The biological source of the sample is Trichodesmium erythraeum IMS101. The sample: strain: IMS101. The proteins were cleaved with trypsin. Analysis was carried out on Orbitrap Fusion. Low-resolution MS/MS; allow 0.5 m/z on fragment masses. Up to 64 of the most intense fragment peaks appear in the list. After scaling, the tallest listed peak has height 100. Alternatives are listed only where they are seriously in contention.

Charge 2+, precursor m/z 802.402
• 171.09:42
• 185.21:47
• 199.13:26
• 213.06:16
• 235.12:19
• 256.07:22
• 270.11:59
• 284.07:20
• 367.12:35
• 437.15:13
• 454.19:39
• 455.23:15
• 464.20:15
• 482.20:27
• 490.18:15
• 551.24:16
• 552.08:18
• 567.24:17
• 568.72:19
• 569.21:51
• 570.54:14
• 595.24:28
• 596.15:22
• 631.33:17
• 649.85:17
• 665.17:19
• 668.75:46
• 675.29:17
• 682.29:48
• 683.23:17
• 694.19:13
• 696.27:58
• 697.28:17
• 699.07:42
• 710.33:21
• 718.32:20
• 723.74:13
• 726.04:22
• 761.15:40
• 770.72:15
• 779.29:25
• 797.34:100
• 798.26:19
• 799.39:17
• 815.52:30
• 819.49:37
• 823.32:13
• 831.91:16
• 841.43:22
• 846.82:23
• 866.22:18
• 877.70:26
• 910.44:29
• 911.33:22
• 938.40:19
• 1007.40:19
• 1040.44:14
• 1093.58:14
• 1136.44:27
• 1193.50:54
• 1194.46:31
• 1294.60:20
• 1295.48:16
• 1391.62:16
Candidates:
  IVPTGPEIDLDSPHN (prob. 99%)
PTMs: none
Elemental formula: C70H110N18O25
Share of listed intensity explained: 47%
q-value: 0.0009
Source protein: Glutathione S-transferase-like (Tery_4511, Q10W78)
Position in protein: 302-316
Protein's organism: Trichodesmium erythraeum
Specificity: one end was not made by the enzyme
Peak annotations:
a2	185.21
b2	213.06
y2	270.11
y3	367.12
y4-NH3	437.15
y4	454.19
y4 isotope	455.23
y5-H2O	551.24
y10++	568.72
y5	569.21
y6-NH3	665.17
y6	682.29
y6 isotope	683.23
y13++	696.27
y7-H2O	779.29
y7	797.34
y7 isotope	798.26
y8	910.44
y10	1136.44
y11	1193.50
y11 isotope	1194.46
y12	1294.60
y12 isotope	1295.48
y13	1391.62